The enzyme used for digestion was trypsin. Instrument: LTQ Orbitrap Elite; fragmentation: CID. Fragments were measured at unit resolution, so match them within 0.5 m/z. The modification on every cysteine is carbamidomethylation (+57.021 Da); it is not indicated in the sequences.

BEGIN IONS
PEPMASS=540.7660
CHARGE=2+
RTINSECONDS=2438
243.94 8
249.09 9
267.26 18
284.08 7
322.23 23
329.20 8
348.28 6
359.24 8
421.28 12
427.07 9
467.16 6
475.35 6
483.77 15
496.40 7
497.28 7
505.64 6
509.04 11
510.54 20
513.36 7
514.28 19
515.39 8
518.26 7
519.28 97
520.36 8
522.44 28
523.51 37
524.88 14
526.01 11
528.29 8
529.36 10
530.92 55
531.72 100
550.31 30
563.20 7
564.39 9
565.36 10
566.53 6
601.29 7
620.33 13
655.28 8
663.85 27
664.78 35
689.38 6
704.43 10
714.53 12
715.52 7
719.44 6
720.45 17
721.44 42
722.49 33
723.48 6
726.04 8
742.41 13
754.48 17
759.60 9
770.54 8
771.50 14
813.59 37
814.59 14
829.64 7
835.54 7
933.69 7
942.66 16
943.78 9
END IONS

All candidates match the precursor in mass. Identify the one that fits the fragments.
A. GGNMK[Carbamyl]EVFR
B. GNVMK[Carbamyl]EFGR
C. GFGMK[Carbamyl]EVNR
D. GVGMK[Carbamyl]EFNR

GGNMK[Carbamyl]EVFR, option A. Looking at matched b and y ions, we get 8 for A, 0 for B, 1 for C and 1 for D.

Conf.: strong, 90%
Ion assignments:
322.23 → y2
421.28 → y3
483.77 → y7^2+
513.36 → b5-H2O
514.28 → b5-NH3
515.39 → b5-NH3 M+1
531.72 → precursor-H2O^2+
550.31 → y4
704.43 → y5-NH3
721.44 → y5
742.41 → b7-NH3
835.54 → y6-NH3